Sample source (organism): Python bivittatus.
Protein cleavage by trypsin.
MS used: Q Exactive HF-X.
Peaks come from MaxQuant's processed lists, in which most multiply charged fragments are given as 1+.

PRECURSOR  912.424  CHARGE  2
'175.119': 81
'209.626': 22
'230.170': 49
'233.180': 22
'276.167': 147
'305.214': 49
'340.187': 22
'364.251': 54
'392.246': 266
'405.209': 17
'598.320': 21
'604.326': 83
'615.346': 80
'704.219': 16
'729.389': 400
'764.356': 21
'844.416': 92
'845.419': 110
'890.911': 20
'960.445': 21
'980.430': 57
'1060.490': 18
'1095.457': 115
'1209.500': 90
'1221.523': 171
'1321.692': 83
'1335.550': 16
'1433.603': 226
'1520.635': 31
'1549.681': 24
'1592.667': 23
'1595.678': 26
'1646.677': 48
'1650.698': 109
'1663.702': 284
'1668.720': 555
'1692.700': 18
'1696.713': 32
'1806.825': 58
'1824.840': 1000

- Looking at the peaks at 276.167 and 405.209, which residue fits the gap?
  gap=129.042; residue=glutamate (E); residue mass=129.043

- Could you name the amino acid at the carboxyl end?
  The residue is arginine (R).

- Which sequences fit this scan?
  [+304.2071]-SPDC[+57.0215]TN[+0.9840]DNPLETR [98%]

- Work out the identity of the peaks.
  175.12 y1
276.17 y2
305.21 tag ion
340.19 internal PLE
364.25 a1
392.25 b1
405.21 y3
598.32 y5-NH3
604.33 b3
615.35 y5
704.22 internal PDC[+57.0215]TN[+0.9840]D
729.39 y6
764.36 b4
844.42 y7
980.43 b6
1060.49 y9
1095.46 b7
1209.50 b8
1335.55 y11

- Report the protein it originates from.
  Sodium/potassium-transporting ATPase subunit alpha (LOC103054113, A0A9F2R4B3), residues 197 to 209.